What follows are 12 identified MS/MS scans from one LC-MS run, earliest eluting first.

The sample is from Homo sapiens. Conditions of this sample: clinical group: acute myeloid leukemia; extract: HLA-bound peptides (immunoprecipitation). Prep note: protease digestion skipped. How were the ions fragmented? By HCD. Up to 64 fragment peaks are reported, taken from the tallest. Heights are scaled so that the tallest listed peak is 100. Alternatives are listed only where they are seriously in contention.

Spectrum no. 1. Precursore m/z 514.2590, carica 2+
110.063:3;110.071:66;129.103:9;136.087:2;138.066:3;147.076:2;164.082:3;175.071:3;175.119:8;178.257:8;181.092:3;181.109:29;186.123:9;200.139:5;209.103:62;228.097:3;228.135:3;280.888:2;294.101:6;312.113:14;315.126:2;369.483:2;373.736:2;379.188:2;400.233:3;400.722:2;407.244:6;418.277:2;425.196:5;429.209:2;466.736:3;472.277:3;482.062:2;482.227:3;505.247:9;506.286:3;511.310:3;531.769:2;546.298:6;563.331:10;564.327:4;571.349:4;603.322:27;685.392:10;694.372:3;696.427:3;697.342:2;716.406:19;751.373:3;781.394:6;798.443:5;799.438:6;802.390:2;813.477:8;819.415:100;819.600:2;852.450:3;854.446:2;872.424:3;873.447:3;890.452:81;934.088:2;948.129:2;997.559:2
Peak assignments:
| m/z | ion |
|---|---|
| 819.415 | y8 |
| 890.452 | y9 |
| 110.071 | imm. H |
| 209.103 | b2 |
| 181.109 | a2 |
| 603.322 | y6 |
| 716.406 | y7 |
| 312.113 | b3 |
| 175.119 | y1 |
| 294.101 | b3-H2O |
| 546.298 | y5 |
| 425.196 | b4 |
| 228.135 | int IGG |
| 802.390 | y8-NH3 |
Ranked matches: {"HACIGGTNVR": 0.99}
Elemental formula: C41H70N16O13S
Intensity explained: 69%
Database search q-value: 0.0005

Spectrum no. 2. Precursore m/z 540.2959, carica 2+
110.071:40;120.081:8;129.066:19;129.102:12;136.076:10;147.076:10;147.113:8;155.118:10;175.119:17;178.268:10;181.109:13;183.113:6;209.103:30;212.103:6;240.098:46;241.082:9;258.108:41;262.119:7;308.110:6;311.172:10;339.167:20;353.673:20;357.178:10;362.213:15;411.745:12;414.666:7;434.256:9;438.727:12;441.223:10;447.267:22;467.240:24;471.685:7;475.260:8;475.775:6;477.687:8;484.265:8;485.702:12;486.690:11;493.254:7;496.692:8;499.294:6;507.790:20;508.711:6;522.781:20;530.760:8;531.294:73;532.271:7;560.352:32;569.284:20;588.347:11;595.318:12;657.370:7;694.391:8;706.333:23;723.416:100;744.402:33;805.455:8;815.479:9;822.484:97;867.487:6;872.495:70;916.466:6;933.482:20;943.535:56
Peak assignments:
| m/z | ion |
|---|---|
| 723.416 | y6 |
| 822.484 | y7 |
| 531.294 | parent-H2O^2 |
| 240.098 | b2-H2O |
| 258.108 | b2 |
| 560.352 | y5 |
| 467.240 | b8^2 |
| 447.267 | y4 |
| 339.167 | b3-H2O |
| 933.482 | b8 |
| 362.213 | y6^2 |
| 411.745 | y7^2 |
| 129.102 | y1-H2O |
| 136.076 | imm. Y |
| 357.178 | b3 |
| 241.082 | b2-NH3 |
| 147.113 | y1 |
| 805.455 | y7-NH3 |
| 475.775 | y8^2 |
Ranked matches: {"EQVYIRGSK": 0.99}
Elemental formula: C47H78N14O15
Intensity explained: 47%
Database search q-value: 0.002
Taxon: Homo sapiens
Probable second peptide in the scan: HAGNIIATQR [z=2] - y1 175.119, b2 209.103, y4 475.260, b5 493.254, y5 588.347, y7 815.479, y8 872.495, y9 943.535

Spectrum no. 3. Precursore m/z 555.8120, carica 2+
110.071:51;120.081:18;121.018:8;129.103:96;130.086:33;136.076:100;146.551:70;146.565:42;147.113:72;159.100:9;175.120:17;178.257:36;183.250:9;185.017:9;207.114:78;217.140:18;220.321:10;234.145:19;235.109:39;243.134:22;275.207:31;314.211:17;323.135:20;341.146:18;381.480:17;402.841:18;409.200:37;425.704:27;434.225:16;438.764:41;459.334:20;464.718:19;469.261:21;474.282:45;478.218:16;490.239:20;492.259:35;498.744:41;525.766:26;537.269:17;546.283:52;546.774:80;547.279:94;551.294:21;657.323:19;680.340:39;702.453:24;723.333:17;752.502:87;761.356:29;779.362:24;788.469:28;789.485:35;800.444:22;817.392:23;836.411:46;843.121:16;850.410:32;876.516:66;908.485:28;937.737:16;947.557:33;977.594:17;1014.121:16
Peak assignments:
| m/z | ion |
|---|---|
| 136.076 | imm. Y |
| 129.103 | y1-H2O |
| 207.114 | a2 |
| 147.113 | y1 |
| 876.516 | y8 |
| 836.411 | b8 |
| 474.282 | y9^2 |
| 438.764 | y8^2 |
| 235.109 | b2 |
| 789.485 | y7 |
| 130.086 | y1-NH3 |
| 947.557 | y9 |
| 275.207 | y2 |
| 702.453 | y6 |
| 459.334 | y4 |
| 723.333 | b7 |
| 537.269 | b5 |
Ranked matches: {"YASSKDAIKK": 0.99}
Elemental formula: C49H83N13O16
Intensity explained: 38%
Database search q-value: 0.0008

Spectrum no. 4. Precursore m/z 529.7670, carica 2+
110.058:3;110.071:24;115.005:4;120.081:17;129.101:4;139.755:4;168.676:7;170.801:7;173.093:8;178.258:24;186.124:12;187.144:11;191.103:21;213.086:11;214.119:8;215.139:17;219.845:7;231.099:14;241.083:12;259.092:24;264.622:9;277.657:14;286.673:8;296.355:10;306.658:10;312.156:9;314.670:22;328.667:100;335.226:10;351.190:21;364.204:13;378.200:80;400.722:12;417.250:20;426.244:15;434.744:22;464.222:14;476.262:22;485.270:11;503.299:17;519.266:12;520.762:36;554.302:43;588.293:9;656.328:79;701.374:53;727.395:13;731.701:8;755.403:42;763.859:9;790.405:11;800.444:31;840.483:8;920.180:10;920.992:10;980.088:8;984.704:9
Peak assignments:
| m/z | ion |
|---|---|
| 701.374 | y5 |
| 554.302 | y4 |
| 520.762 | parent-H2O^2 |
| 800.444 | y6 |
| 259.092 | b2 |
| 110.071 | imm. H |
| 351.190 | y5^2 |
| 417.250 | y3 |
| 120.081 | imm. F |
| 277.657 | y4^2 |
| 231.099 | a2 |
| 464.222 | b7^2 |
| 400.722 | y6^2 |
| 241.083 | b2-H2O |
Ranked matches: {"EEVFHREL": 0.90}
Elemental formula: C47H71N13O15
Intensity explained: 31%
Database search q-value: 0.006
Taxon: Homo sapiens

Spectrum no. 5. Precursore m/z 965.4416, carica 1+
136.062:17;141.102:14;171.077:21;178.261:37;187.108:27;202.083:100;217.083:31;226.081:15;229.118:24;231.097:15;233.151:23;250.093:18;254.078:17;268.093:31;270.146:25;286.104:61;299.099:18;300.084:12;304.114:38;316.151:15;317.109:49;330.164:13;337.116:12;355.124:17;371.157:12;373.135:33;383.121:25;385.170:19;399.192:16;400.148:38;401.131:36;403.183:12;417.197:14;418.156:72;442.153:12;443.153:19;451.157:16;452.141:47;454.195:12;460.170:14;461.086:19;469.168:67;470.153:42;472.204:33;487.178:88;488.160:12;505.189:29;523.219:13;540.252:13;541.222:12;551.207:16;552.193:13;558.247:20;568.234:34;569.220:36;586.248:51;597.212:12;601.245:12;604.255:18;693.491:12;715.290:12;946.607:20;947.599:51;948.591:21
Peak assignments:
| m/z | ion |
|---|---|
| 202.083 | b2 |
| 487.178 | b5-H2O |
| 418.156 | b4 |
| 286.104 | int SDT-H2O |
| 586.248 | b6-H2O |
| 317.109 | b3 |
| 304.114 | int SDT |
| 400.148 | b4-H2O |
| 401.131 | b4-NH3 |
| 505.189 | b5 |
| 233.151 | y2 |
| 604.255 | b6 |
| 316.151 | int SVE |
| 417.197 | int TSVE |
| 330.164 | int VET |
| 488.160 | b5-NH3 |
| 715.290 | b7-H2O |
| 403.183 | int DTSV |
Ranked matches: {"NSDTSVETL": 0.99}
Elemental formula: C38H64N10O19
Intensity explained: 40%
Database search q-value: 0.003
Taxon: Homo sapiens

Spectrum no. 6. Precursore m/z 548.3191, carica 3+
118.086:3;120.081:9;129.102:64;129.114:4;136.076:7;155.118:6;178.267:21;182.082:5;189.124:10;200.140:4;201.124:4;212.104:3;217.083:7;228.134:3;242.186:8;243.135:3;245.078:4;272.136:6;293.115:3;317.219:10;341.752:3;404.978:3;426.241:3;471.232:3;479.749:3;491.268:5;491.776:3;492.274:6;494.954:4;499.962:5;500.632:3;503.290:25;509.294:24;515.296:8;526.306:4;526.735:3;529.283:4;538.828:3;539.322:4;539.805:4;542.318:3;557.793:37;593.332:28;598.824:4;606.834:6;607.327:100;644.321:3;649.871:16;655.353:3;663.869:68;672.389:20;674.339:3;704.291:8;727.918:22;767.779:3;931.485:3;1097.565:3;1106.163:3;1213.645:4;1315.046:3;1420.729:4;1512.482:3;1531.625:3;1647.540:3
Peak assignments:
| m/z | ion |
|---|---|
| 607.327 | b11^2 |
| 663.869 | b12^2 |
| 557.793 | b10^2 |
| 727.918 | b13^2 |
| 317.219 | y3 |
| 189.124 | y2 |
| 242.186 | int IK |
| 272.136 | b2 |
| 1213.645 | b11 |
| 200.140 | int KA |
| 129.114 | a1 |
| 529.283 | b9^2 |
| 201.124 | int TV |
| 118.086 | y1 |
| 228.134 | int AVG |
| 471.232 | b8-NH3^2 |
| 479.749 | b8^2 |
| 542.318 | parent-H2O^3 |
| 655.353 | b12-NH3^2 |
Ranked matches: {"RDMRQTVAVGVIKAV": 0.98}
Elemental formula: C70H127N23O20S
Intensity explained: 46%
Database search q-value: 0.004

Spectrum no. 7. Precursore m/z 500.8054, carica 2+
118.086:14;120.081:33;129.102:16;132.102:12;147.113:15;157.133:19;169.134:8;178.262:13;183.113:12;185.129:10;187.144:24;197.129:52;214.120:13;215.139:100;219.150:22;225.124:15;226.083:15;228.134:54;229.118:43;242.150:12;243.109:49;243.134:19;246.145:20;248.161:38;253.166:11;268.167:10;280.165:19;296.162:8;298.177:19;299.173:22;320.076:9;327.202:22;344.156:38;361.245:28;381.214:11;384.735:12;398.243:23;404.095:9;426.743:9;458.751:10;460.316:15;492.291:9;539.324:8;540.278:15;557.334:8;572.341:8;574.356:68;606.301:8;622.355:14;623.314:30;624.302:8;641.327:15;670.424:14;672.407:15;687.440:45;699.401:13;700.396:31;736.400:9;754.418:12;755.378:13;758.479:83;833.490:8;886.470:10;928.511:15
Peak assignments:
| m/z | ion |
|---|---|
| 215.139 | a2 |
| 758.479 | y7 |
| 574.356 | y5 |
| 687.440 | y6 |
| 248.161 | y2 |
| 361.245 | y3 |
| 398.243 | int ALNV |
| 327.202 | int LNV |
| 299.173 | int ALN |
| 243.134 | b2 |
| 129.102 | y1-H2O |
| 147.113 | y1 |
| 460.316 | y4 |
| 225.124 | b2-H2O |
| 622.355 | b6-H2O |
| 492.291 | parent-NH3^2 |
| 557.334 | y5-NH3 |
| 296.162 | b3-H2O |
Ranked matches: {"ELALNVITK": 0.99}
Elemental formula: C45H81N11O14
Intensity explained: 40%
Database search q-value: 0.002
Taxon: Homo sapiens

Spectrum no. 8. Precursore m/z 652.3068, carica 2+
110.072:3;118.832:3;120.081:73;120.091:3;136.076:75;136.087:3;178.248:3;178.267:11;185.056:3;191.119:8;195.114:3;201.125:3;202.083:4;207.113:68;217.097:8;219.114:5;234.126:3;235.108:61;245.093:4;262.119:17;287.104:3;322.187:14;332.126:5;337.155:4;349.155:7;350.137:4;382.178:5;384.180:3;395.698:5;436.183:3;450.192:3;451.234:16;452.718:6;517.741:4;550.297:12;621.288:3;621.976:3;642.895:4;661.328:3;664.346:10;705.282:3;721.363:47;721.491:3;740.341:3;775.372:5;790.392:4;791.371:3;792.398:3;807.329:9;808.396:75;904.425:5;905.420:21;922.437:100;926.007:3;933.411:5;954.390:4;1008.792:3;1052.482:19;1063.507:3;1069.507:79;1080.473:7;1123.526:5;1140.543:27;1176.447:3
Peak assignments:
| m/z | ion |
|---|---|
| 922.437 | y8 |
| 1069.507 | y9 |
| 808.396 | y7 |
| 136.076 | imm. Y |
| 120.081 | imm. F |
| 207.113 | a2 |
| 235.108 | b2 |
| 721.363 | y6 |
| 1140.543 | y10 |
| 905.420 | y8-NH3 |
| 1052.482 | y9-NH3 |
| 262.119 | int FN |
| 451.234 | y3 |
| 322.187 | y2 |
| 550.297 | y4 |
| 664.346 | y5 |
| 191.119 | int AF-CO |
| 217.097 | b2-H2O |
| 452.718 | y8-H2O^2 |
| 219.114 | int AF |
| 382.178 | b3 |
| 904.425 | y8-H2O |
| 395.698 | y7-H2O^2 |
| 1123.526 | y10-NH3 |
| 202.083 | int NS |
| 790.392 | y7-H2O |
| 234.126 | int FN-CO |
| 791.371 | y7-NH3 |
Ranked matches: {"YAFNSGNVERF": 0.99}
Elemental formula: C59H82N16O18
Intensity explained: 85%
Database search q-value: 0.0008
Taxon: Homo sapiens

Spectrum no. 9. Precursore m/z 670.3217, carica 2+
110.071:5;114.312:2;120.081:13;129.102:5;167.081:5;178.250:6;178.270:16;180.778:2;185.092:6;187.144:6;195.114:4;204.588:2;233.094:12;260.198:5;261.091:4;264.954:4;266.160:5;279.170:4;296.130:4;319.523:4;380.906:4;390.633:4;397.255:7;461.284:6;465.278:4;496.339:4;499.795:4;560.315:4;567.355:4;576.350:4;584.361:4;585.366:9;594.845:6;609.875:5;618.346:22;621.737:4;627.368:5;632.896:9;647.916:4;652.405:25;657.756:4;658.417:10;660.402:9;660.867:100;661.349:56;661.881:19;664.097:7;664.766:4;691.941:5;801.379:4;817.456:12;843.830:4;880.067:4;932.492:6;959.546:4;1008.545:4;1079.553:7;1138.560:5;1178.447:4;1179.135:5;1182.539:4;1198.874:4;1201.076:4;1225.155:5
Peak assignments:
| m/z | ion |
|---|---|
| 120.081 | imm. F |
| 233.094 | a2 |
| 817.456 | y7 |
| 1079.553 | y9 |
| 397.255 | y3 |
| 932.492 | y8 |
| 110.071 | imm. H |
| 260.198 | y2 |
| 560.315 | y4 |
| 261.091 | b2 |
Ranked matches: {"EMFDGSLYHKL": 0.90}
Elemental formula: C61H90N14O18S
Intensity explained: 14%
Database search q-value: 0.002
Taxon: Homo sapiens

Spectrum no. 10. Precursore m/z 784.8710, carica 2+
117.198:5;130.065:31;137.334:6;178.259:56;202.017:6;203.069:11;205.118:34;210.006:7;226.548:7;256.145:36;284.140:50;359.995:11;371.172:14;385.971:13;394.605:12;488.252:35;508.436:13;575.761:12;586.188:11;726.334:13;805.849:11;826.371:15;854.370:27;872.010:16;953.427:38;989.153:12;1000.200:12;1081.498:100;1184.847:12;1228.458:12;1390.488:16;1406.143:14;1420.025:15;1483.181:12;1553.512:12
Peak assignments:
| m/z | ion |
|---|---|
| 1081.498 | b10 |
| 953.427 | b9 |
| 488.252 | y4 |
| 205.118 | y2 |
| 854.370 | b8 |
| 826.371 | a8 |
| 371.172 | int PWS |
| 726.334 | b13^2 |
| 203.069 | b2 |
Ranked matches: {"SDSGQLEHVQPWSV": 0.90}
Elemental formula: C68H101N19O24
Intensity explained: 41%
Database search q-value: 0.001
Taxon: Homo sapiens

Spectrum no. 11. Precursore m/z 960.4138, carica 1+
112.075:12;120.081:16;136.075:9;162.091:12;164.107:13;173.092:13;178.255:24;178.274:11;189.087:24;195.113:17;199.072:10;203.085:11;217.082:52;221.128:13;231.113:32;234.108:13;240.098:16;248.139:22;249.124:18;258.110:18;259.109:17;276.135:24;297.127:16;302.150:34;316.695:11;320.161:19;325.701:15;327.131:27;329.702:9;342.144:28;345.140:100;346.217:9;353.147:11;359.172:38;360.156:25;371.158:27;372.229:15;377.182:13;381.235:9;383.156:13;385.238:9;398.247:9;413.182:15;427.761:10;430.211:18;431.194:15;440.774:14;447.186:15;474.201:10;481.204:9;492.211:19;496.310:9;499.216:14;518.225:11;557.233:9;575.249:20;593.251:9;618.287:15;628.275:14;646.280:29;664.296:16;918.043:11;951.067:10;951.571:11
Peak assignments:
| m/z | ion |
|---|---|
| 345.140 | b3 |
| 217.082 | b2 |
| 359.172 | int QFT-H2O |
| 302.150 | int FTA-H2O |
| 646.280 | b6-H2O |
| 189.087 | a2 |
| 575.249 | b5-H2O |
| 320.161 | int FTA |
| 492.211 | b4 |
| 664.296 | b6 |
| 297.127 | y2 |
| 120.081 | imm. F |
| 377.182 | int QFT |
| 474.201 | b4-H2O |
| 593.251 | b5 |
Ranked matches: {"SEQFTAMF": 0.98}
Elemental formula: C43H61N9O14S
Intensity explained: 36%
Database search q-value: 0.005

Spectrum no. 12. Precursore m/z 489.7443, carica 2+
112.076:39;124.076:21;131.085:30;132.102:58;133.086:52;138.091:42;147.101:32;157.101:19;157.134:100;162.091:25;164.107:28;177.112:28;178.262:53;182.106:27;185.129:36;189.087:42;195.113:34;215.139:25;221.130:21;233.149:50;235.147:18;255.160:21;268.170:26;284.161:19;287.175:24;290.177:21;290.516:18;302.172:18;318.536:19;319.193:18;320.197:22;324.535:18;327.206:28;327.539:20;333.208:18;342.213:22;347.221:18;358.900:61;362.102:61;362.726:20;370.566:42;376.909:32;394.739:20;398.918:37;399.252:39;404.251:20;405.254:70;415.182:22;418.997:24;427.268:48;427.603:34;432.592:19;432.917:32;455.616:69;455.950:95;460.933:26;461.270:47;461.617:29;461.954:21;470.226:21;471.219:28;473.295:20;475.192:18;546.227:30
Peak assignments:
| m/z | ion |
|---|---|
| 157.134 | a2 |
| 132.102 | y1 |
| 233.149 | y2 |
| 185.129 | b2 |
| 546.227 | b5 |
| 215.139 | y2-H2O |
| 415.182 | b4 |
| 302.172 | y3-H2O |
Ranked matches: {"ALDDMISTL": 0.90}
Elemental formula: C41H71N9O16S
Intensity explained: 16%
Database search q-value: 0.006
Taxon: Homo sapiens